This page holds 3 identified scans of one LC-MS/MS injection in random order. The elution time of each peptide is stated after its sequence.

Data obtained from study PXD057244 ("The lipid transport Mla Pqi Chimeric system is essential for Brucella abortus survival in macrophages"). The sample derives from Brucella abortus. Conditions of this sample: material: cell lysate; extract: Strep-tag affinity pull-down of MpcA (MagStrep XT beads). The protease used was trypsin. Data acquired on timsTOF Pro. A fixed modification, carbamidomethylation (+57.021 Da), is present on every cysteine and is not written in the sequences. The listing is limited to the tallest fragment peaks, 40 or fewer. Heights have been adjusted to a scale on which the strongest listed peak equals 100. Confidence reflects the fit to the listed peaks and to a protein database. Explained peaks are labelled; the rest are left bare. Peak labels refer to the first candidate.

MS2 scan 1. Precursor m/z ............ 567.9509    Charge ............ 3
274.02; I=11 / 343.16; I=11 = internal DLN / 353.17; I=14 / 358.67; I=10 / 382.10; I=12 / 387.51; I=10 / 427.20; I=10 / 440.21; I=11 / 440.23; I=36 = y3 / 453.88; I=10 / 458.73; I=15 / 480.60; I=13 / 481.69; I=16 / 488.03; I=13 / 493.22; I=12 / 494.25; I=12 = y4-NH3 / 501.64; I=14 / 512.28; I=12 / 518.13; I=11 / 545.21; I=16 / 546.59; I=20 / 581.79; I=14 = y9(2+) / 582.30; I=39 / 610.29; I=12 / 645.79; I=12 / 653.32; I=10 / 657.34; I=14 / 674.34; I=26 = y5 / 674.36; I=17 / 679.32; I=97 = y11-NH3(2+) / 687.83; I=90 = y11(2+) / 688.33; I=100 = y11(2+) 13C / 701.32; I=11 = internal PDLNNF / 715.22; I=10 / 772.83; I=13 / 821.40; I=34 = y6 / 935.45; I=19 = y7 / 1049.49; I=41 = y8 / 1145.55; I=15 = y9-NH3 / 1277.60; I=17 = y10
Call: DLVPDLNNFYAQHR (confidence 0.99)
RT: 39.5 min

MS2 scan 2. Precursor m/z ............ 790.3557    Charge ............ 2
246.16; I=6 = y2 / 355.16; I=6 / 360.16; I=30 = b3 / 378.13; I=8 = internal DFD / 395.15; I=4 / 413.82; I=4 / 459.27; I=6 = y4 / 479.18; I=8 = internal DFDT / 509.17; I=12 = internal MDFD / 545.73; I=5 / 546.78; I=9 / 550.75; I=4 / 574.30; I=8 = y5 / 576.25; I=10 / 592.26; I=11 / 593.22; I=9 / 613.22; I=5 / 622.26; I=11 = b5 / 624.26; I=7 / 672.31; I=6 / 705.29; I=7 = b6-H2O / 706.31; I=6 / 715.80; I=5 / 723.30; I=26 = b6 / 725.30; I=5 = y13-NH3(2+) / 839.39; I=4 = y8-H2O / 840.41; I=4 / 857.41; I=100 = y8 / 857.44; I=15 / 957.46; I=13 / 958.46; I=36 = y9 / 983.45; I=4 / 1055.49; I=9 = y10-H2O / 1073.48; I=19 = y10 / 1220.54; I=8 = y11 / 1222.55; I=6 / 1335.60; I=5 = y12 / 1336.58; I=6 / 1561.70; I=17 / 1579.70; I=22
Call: IMDFDTPADDNVAR (confidence 0.99)
RT: 32.5 min

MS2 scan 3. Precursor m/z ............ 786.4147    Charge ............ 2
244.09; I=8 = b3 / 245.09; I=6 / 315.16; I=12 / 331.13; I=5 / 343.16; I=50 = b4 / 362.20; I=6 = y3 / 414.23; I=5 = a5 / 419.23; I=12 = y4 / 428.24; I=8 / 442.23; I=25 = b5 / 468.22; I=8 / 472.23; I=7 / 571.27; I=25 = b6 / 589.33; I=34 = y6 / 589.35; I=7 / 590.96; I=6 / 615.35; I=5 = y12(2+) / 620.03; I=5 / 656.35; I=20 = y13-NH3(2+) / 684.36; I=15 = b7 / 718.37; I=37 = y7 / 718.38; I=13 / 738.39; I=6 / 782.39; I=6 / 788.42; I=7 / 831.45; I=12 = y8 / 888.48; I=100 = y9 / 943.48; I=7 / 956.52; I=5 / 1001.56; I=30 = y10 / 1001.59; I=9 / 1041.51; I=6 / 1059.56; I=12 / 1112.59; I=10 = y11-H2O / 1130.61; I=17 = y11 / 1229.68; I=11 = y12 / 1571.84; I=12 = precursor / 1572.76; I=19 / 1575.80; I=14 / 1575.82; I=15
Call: AGDVVELGIEGLGSQK (confidence 0.99)
RT: 39.3 min